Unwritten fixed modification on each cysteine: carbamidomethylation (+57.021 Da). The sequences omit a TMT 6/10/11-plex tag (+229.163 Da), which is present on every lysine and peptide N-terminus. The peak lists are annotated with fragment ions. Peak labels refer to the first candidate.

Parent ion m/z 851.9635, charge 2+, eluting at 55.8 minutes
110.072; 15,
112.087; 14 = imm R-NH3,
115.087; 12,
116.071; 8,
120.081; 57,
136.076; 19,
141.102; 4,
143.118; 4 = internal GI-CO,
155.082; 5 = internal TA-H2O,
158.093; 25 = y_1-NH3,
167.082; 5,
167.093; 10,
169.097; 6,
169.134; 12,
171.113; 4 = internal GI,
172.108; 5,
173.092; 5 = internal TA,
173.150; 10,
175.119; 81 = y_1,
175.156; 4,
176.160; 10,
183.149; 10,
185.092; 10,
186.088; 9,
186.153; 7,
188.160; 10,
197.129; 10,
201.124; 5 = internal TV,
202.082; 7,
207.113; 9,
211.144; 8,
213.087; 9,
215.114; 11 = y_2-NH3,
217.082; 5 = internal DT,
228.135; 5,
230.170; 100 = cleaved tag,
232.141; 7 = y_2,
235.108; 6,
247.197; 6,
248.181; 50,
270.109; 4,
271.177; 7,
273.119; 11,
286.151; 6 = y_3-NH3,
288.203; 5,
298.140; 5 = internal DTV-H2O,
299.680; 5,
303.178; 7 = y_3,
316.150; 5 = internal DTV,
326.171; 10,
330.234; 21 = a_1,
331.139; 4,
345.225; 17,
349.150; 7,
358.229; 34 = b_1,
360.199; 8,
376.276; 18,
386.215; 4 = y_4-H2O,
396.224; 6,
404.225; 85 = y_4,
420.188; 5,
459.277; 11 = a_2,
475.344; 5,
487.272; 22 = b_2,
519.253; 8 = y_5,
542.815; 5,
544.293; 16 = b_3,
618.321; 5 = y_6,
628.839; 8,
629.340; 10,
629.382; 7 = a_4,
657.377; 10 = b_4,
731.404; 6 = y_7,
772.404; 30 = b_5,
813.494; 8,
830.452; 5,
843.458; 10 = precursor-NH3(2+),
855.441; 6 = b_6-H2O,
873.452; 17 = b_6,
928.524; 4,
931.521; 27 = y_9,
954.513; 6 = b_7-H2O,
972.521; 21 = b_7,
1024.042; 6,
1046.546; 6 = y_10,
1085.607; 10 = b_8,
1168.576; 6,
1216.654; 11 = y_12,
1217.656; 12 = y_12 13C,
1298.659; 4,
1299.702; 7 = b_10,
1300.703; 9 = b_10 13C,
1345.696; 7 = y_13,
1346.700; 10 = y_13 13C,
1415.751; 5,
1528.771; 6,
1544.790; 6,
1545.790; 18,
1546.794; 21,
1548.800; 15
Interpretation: QEGIDTVIVDTAGR (confidence 99%)
Chemical formula: C69[13C]4H124N19[15N]O26; Precursor error: +1.4 ppm; Observed mass: 1701.912 Da

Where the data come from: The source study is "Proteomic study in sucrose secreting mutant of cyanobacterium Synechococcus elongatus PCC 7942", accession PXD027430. The sample was obtained from Synechococcus elongatus PCC 7942 = FACHB-805. Sample details: strain: PCC 7942. The sample was digested using trypsin. Instrument of acquisition: Q Exactive HF.